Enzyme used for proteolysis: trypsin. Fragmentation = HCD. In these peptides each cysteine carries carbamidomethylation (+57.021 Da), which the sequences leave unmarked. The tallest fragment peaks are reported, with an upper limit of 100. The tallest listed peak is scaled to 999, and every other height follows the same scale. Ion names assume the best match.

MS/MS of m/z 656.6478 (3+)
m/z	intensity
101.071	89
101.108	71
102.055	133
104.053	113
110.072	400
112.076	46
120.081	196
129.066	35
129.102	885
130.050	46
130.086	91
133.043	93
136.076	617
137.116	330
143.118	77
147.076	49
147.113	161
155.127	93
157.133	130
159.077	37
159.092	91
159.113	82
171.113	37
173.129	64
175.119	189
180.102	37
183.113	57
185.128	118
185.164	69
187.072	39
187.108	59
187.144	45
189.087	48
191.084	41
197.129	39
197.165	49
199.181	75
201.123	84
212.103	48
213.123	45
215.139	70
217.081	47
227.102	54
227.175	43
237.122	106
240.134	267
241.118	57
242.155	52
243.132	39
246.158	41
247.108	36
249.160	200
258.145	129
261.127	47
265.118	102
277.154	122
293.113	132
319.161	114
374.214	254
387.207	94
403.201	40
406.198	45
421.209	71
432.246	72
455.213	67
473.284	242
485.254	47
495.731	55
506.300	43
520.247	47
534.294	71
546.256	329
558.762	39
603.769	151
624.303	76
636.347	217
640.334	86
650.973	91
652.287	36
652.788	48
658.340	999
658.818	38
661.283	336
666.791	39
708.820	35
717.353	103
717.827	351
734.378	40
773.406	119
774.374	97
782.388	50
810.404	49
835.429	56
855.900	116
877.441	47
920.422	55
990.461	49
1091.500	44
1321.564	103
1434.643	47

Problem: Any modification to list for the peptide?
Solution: Yes. On the peptide: deamidation on N6.

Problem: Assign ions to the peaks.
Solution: 101.071: GA-CO internal | 101.108: a1 | 102.055: imm. E | 110.072: imm. H | 129.066: GA internal | 133.043: imm. C(cam) | 136.076: imm. Y | 159.077: TG internal | 175.119: y1 | 189.087: DT-CO internal | 199.181: IL-CO internal | 217.081: DT internal | 227.175: IL internal | 240.134: b2-H2O | 241.118: b2-NH3 | 246.158: y2 | 249.160: YI-CO internal | 258.145: b2 | 265.118: EY-CO internal | 277.154: YI internal | 293.113: EY internal | 374.214: y4 | 387.207: y7++ | 403.201: b3-H2O | 406.198: EYI internal | 421.209: b3 | 473.284: y5 | 495.731: y9++ | 506.300: a4 | 534.294: b4 | 546.256: y10++ | 603.769: y11++ | 636.347: y6 | 650.973: precursor-NH3+++ | 661.283: y12++ | 666.791: b11++ | 708.820: y13-H2O++ | 717.827: y13++ | 773.406: y7 | 774.374: y14++ | 855.900: y15++ | 877.441: b7 | 920.422: y16++ | 990.461: y9 | 1091.500: y10 | 1321.564: y12 | 1434.643: y13

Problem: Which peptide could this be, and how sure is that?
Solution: KEYILN(+0.98)DTGCHYVGAAR
Chance of being right: 99%

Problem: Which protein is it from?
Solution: Protein-glutamine gamma-glutamyltransferase 4 (TGM4, P49221), residues 156 to 172.